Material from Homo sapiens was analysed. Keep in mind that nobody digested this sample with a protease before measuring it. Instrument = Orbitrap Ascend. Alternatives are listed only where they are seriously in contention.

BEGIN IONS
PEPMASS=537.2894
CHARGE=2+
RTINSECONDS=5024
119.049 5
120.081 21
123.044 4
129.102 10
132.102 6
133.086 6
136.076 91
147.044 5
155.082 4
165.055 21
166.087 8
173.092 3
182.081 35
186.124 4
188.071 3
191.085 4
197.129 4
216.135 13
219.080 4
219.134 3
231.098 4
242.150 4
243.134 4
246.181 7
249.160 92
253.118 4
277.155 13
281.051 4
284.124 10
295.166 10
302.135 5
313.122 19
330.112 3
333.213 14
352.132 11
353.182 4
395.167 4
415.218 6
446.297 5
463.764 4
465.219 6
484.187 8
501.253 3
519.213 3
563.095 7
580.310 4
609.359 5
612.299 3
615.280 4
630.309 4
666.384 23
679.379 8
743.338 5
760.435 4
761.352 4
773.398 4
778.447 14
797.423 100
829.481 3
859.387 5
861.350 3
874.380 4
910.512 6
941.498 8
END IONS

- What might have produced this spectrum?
  YIMGYISKV, confident

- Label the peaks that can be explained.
  246.181 y2; 333.213 y3; 446.297 y4; 609.359 y5; 666.384 y6; 797.423 y7; 910.512 y8; 277.155 b2; 465.219 b4; 249.160 a2; 216.135 int. SK; 352.132 int. MGY; 136.076 Y immonium
Likely also present: ATELQSMMY/2 at m/z 537.24, with 173.092 b2; 182.081 y1; 302.135 b3; 313.122 y2; 415.218 b4; 630.309 b6; 761.352 b7